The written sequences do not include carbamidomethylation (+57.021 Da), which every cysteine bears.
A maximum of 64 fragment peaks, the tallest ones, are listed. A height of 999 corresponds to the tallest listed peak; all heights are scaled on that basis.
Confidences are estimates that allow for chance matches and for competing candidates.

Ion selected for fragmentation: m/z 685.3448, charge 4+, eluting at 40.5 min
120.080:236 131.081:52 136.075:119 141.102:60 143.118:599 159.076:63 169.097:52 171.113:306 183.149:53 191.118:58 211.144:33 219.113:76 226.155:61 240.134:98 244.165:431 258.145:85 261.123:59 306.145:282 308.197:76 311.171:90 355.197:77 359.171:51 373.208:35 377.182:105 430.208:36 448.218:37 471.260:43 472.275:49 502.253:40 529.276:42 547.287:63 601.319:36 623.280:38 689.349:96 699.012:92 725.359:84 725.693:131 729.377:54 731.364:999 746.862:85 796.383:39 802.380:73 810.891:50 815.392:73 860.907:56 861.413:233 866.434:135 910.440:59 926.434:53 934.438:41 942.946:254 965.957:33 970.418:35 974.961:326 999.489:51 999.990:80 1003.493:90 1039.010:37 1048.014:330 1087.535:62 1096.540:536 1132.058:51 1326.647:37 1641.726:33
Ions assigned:
ion	m/z
imm. F	120.080
int. SA-28	131.081
imm. Y	136.075
int. AP-28	141.102
a2	143.118
int. SA	159.076
int. AP	169.097
b2	171.113
int. PI-28	183.149
int. AF-28	191.118
int. PI	211.144
int. AF	219.113
y2-18	226.155
b3-18	240.134
y2	244.165
b3	258.145
int. SAF	306.145
int. PPI	308.197
b4-18	311.171
y3-18	355.197
y3	373.208
int. SAFA	377.182
int. PPIY	471.260
y4	472.275
y8(2+)	502.253
b6-18	529.276
b6	547.287
y5	601.319
y11(2+)	689.349
y17(3+)	699.012
y6	729.377
y18(3+)	731.364
y12(2+)	746.862
y13-17(2+)	802.380
y13(2+)	810.891
y14(2+)	861.413
y7	866.434
y15-17(2+)	934.438
y15(2+)	942.946
y16(2+)	999.489
y16(2+) isotope	999.990
y8	1003.493
y17-18(2+)	1039.010
y17(2+)	1048.014
y18-18(2+)	1087.535
y18(2+)	1096.540
y19(2+)	1132.058
ID: AVSAFAPPIYTQDFNLHHQEVEPK 99%
Chemical formula: C126H184N32O37 | Theoretical neutral mass: 2737.3500 Da | Error: +0.0 ppm | Measured neutral mass: 2737.350 Da | Residues whose order the peaks leave open: A1-V2, A4-F5, F14-L16, P23-K24

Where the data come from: Species of origin: Prevotella intermedia ATCC 25611 = DSM 20706. Sample conditions: strain: ATCC 25611. Protease used: trypsin. The data come from Orbitrap Fusion Lumos.